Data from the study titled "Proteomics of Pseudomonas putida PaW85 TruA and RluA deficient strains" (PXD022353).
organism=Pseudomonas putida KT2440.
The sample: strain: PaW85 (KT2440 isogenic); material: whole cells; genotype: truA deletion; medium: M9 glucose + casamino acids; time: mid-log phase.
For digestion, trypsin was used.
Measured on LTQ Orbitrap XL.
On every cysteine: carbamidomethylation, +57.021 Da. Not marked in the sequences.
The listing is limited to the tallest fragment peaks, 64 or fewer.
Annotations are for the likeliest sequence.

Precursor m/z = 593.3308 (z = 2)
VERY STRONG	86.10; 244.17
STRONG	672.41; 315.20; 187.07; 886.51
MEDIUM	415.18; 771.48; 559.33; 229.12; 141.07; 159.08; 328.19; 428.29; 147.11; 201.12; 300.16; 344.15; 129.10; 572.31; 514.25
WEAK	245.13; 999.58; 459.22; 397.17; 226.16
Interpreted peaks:
86.10 immonium L/I
129.10 y1-H2O
147.11 y1
159.08 a2
187.07 b2
201.12 int DL-CO
226.16 y2-H2O
229.12 int DL
244.17 y2
245.13 int IM
300.16 b3
315.20 y3
328.19 int LDV
344.15 int DLD
397.17 b4-H2O
415.18 b4
428.29 y4
459.22 int DVIM
514.25 b5
559.33 y5
672.41 y6
771.48 y7
886.51 y8
999.58 y9
Hits:
* ADLDVIMIAPK - 99%
Modified residues: none
Chemical formula: C53H92N12O16S
Theoretical neutral mass: 1184.6475 Da
Error: -0.4 ppm
Matched intensity: 96%
Backbone bonds with an ion: 9 of 10
Protein's organism: Pseudomonas putida
Neutral mass: 1184.647 Da